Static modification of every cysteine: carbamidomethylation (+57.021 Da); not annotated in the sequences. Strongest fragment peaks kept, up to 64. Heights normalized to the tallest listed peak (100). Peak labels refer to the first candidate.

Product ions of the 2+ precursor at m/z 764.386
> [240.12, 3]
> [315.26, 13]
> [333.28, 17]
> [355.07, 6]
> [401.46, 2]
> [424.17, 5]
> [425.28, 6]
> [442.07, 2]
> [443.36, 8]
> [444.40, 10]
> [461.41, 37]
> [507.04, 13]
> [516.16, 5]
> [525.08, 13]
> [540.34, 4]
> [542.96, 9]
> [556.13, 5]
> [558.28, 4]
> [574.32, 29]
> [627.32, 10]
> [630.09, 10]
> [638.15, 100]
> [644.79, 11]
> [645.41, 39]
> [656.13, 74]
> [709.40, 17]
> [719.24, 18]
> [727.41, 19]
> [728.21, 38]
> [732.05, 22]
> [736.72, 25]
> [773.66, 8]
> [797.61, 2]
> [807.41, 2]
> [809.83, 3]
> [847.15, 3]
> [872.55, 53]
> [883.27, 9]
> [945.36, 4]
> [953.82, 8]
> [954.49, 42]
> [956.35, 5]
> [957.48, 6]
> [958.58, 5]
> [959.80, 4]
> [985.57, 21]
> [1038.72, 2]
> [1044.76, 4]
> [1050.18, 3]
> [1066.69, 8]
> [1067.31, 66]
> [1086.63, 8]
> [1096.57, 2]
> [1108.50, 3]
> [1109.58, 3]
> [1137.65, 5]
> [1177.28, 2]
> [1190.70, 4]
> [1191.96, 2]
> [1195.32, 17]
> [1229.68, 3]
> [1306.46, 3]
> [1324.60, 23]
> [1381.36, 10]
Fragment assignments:
240.12	b2
315.26	y3-H2O
333.28	y3
355.07	b3
424.17	b4-H2O
425.28	b4-NH3
442.07	b4
443.36	y4-H2O
461.41	y4
525.08	b5-H2O
542.96	b5
574.32	y5
627.32	y6-H2O
638.15	b6-H2O
644.79	y12++
645.41	y6
656.13	b6
727.41	a7
872.55	y8
883.27	b8
954.49	b9
985.57	y9
1067.31	b10
1086.63	y10
1324.60	b12
Plausible peptides:
#1 [Gln->pyro-Glu]-QQDSTLVQALQEGK (99%)
Chemical formula: C64H106N18O25 | Bond coverage: 10 of 13 | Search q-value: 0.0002 | Taxon: Bacillus subtilis | Order not shown by the fragments: Q1-Q2, V7-Q8, G13-K14

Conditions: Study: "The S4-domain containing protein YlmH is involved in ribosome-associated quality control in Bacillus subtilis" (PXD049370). The sample derives from Bacillus subtilis subsp. subtilis str. 168. Conditions of this sample: strain: 168; material: cells; medium: LB; extract: anti-FLAG affinity pull-down, in-gel tryptic digest. Proteins were proteolysed with trypsin. Which instrument? Q Exactive Plus. The fragment scans are low resolution (about ±0.5 m/z).